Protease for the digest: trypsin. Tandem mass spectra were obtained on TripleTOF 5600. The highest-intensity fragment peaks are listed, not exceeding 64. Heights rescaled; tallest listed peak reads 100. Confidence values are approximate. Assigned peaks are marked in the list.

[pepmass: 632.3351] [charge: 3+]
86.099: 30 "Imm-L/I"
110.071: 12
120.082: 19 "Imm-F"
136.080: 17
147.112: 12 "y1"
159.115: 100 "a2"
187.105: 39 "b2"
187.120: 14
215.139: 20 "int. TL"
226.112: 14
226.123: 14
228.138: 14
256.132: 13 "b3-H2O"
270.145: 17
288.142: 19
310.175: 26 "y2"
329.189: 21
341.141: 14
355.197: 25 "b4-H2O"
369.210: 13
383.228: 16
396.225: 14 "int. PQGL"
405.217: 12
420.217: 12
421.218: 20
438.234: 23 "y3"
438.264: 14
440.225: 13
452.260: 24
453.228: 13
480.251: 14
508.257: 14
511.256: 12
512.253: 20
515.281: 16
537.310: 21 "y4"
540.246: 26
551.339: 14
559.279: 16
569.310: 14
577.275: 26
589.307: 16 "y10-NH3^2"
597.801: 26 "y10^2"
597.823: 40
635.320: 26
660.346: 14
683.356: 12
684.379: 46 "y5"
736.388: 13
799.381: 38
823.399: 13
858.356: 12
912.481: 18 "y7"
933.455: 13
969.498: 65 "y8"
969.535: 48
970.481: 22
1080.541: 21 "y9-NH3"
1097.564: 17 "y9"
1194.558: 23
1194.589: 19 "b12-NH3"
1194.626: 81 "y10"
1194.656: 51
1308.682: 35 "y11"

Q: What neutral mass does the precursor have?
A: M = (m/z − 1.00728) × 3 = 1893.983 Da.

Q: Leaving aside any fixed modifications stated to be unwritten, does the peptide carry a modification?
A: No, nothing to report.

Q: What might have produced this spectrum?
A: SVSVTLNPQGLDFVQYK
Confidence in the match: very strong, 99%
Not ruled out: none found

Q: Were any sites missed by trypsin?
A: No missed sites.

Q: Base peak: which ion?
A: The ion observed at m/z 159.115 is a2. It represents the first 2 residues (SV), charge 1+, minus CO.